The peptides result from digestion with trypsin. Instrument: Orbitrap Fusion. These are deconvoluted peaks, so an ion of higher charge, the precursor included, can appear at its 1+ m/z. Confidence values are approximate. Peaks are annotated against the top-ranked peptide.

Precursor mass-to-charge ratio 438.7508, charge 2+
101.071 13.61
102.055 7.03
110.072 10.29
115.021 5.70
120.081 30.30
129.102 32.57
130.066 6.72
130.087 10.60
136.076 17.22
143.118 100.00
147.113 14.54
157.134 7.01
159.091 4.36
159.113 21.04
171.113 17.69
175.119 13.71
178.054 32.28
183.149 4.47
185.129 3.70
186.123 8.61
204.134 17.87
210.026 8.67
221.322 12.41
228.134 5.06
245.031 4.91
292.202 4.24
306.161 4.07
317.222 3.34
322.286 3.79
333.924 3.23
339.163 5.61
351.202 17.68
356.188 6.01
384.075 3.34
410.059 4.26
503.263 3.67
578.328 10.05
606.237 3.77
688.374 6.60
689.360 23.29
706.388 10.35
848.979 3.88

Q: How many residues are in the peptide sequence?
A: 8 residues.

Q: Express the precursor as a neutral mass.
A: 875.487 Da, found by subtracting 1.00728 from the m/z and multiplying the difference by 2.

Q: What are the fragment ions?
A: a2 = 143.118, y1-H2O = 129.102, immonium F = 120.081, y6-NH3 = 689.360, y2 = 204.134, b2 = 171.113, y3 = 351.202, y1 = 147.113, immonium Q = 101.071, y1-NH3 = 130.087, y6 = 706.388, y5 = 578.328, y2-H2O = 186.123, internal VQ = 228.134, internal QNLF = 503.263

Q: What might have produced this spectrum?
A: AVQNLFGK
Probability correct: 0.99

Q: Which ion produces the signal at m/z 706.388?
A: m/z: 706.388 | Ion: y6 | Description: the last 6 residues (QNLFGK), charge 1+

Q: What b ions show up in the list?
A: b2.

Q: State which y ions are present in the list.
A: y1, y2, y3, y5 and y6.

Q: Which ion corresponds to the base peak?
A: Peak at m/z 143.118, assigned a2: the first 2 residues (AV), charge 1+, minus CO.